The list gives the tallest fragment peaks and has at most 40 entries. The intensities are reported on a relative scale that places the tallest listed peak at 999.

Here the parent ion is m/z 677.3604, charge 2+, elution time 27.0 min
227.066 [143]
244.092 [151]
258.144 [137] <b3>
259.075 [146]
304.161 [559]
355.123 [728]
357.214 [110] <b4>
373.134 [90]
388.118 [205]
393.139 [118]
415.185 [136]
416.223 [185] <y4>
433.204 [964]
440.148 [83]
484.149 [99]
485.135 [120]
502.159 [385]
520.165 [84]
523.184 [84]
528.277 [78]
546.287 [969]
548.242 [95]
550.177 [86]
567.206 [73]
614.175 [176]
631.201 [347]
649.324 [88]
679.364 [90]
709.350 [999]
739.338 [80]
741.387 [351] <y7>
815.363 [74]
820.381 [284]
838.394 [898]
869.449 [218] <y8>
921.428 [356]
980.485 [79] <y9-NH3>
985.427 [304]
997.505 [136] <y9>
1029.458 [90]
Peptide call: SVAVQQPIDGSPR
Confidence in the match: 90%
Theoretical neutral mass: 1352.7048 Da | Precursor error: +1.0 ppm | Explained intensity: 12% | Cleavages seen: 5 of 12 | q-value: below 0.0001 | Neutral mass: 1352.706 Da | Order taken from the database: S1-A3, P7-D9, G10-R13

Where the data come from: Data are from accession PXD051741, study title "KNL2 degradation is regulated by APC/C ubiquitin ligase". Sampled organism(s): Arabidopsis thaliana. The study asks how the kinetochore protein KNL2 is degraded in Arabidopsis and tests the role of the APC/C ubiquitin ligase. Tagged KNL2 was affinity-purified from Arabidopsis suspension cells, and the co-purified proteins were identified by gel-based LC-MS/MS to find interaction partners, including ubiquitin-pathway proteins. Sample conditions: extract: IgG bead affinity purification, in-gel tryptic digest. The peptides come from proteins digested with trypsin. The measurements were made on maXis.